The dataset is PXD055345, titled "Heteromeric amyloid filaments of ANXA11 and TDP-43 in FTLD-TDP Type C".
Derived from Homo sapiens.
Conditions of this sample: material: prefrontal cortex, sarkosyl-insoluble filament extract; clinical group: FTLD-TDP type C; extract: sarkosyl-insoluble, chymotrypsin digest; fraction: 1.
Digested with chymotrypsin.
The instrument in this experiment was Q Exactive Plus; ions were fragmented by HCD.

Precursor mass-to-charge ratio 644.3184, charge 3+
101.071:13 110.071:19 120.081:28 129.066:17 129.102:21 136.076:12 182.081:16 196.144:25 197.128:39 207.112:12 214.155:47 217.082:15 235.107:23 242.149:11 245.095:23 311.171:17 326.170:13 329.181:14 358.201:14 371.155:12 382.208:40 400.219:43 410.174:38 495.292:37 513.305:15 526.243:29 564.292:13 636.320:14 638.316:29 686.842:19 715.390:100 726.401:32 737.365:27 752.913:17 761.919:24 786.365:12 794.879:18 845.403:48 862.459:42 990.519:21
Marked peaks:
715.390,y6
358.201,y6++
862.459,y7 +F
990.519,y8 +Q
564.292,y9++ +H
636.320,y11++ +GS
686.842,y12++ +T
737.365,y13++ +T
794.879,y14++ +D
845.403,y15++ +T
242.149,b2 +QI
326.170,b3-NH3
786.365,b8-H2O
526.243,b10-H2O++
101.071,a1
214.155,a2
638.316,p-H2O+++
217.082,int(TD)
110.071,immonium H
120.081,immonium F
Match: QITDTTGSHQFPAMQRL (near certain)
Elemental formula: C82H131N25O27S
Monoisotopic mass: 1929.9367 Da
Error: -1.7 ppm
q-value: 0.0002
Residues the ladder does not order: Q1-I2, G7-S8, P12-L17